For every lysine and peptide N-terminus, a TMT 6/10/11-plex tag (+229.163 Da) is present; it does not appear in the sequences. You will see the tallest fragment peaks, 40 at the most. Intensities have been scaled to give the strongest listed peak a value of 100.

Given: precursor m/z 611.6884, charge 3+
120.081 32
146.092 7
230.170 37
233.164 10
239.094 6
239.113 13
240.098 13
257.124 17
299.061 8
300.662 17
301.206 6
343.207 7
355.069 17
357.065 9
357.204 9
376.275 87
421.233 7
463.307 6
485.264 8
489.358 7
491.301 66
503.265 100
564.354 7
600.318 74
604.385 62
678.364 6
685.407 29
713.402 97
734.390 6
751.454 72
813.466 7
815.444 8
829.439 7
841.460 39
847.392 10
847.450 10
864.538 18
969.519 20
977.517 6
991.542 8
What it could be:
1. ASDPIQQLFLDK [near certain, 99%]
Mass error: -0.9 ppm
From protein: ATP synthase-coupling factor 6, mitochondrial (ATPsynCF6, Q24407)
Location: 31-42
Species: Drosophila melanogaster
Residues whose order the peaks leave open: S2-D3
Peaks accounted for: [(503.265, "b3"), (713.402, "b5"), (376.275, "y1"), (600.318, "b4"), (751.454, "y4"), (491.301, "y2"), (604.385, "y3"), (841.460, "b6"), (230.170, "whole tag"), (120.081, "immonium F"), (685.407, "a5"), (969.519, "b7"), (864.538, "y5"), (257.124, "internal QQ"), (813.466, "a6"), (301.206, "b1")]

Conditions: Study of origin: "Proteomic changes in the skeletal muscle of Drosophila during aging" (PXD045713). The sample was sourced from Drosophila melanogaster. Conditions of this sample: run type: fraction series; strain: w1118; material: thorax (skeletal muscle), male; mixed conditions: age 1 week and 8 weeks; fraction: 6. Proteolytic enzyme: trypsin. For these measurements the instrument was Orbitrap Fusion and fragmentation was done by HCD.